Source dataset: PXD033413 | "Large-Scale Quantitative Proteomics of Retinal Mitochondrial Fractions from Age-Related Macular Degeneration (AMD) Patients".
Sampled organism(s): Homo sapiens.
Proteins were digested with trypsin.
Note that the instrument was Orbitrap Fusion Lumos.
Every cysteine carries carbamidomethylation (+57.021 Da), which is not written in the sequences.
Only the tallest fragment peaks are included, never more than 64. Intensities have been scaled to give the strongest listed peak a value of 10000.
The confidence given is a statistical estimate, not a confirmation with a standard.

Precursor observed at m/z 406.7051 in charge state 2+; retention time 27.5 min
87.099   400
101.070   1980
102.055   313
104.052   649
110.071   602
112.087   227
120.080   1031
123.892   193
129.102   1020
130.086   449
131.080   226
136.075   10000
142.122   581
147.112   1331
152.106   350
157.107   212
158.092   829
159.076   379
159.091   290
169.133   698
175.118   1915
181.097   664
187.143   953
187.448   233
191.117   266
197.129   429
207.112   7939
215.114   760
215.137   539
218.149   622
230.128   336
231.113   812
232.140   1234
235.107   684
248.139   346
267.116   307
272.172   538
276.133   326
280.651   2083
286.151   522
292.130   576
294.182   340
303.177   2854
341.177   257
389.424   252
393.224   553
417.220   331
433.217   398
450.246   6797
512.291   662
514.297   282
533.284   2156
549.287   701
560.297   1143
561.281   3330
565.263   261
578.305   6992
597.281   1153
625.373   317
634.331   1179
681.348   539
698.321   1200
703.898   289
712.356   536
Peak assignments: y1 +R = 175.118, y2 +G = 232.140, y3 +A = 303.177, y4 +F = 450.246, y5 +Q = 578.305, b2 +AY = 235.107, y1-H2O = 157.107, y1-NH3 = 158.092, y2-NH3 = 215.114, y3-NH3 = 286.151, y4-NH3 = 433.217, y5-NH3 = 561.281, a2 = 207.112, internal QF-CO = 248.139, internal QF = 276.133, internal YQ = 292.130, imm(Q) = 101.070, imm(R-NH3) = 112.087, imm(F) = 120.080, imm(Y) = 136.075
Sequence: AYQFAGR 0.99
Modifications: none
Elemental formula: C37H53N11O10
Explained intensity: 64%
Bond coverage: 5 of 6
Protein match: ER membrane protein complex subunit 2 (EMC2, Q15006)
Species: Homo sapiens
Precursor neutral mass: 811.396 Da
Stretches of unproven order: A1-Y2